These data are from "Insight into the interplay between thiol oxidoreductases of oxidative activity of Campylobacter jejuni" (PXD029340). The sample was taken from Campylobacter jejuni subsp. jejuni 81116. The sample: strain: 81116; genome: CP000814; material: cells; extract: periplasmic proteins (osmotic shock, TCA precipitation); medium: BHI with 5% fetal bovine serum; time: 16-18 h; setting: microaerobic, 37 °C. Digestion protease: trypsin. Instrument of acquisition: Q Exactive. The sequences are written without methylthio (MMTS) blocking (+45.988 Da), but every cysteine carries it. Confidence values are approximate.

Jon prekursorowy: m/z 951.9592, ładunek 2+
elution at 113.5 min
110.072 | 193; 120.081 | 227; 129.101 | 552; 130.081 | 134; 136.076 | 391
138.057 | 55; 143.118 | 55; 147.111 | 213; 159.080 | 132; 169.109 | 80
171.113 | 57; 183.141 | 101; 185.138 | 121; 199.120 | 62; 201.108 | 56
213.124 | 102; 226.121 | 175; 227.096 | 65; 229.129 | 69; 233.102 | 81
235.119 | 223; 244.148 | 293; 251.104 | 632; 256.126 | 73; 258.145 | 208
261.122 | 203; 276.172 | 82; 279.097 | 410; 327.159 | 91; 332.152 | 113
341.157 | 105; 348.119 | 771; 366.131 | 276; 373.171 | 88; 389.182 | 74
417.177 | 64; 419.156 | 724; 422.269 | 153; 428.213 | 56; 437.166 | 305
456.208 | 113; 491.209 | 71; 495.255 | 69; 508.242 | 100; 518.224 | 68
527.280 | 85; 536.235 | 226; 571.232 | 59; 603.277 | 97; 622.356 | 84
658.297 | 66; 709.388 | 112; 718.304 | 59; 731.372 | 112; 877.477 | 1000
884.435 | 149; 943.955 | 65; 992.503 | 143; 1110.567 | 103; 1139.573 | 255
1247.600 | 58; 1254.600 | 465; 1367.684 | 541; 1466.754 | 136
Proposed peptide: DYSAVIDFDPASAEFKK
Confidence in the match: near certain, 99%
Next best: none close
Mods: none; Molecular formula: C87H127N19O29; Error: -0.5 ppm; Intensity explained: 68%; Cleavages seen: 11 of 16; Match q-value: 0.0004
Fragment ions:
  147.11 y1 +K
  622.36 y5
  709.39 y6 +S
  877.48 y8 +PA
  992.50 y9 +D
  1139.57 y10 +F
  1254.60 y11 +D
  1367.68 y12 +I
  1466.75 y13 +V
  279.10 b2 +DY
  366.13 b3 +S
  437.17 b4 +A
  536.24 b5 +V
  129.10 y1-H2O
  348.12 b3-H2O
  419.16 b4-H2O
  518.22 b5-H2O
  251.10 a2
  508.24 a5
  143.12 int(AV-CO)
  171.11 int(AV)
  258.15 int(SAV)
  276.17 int(FK)
  456.21 int(PASAE)
  603.28 int(PASAEF)
  120.08 immonium F
  136.08 immonium Y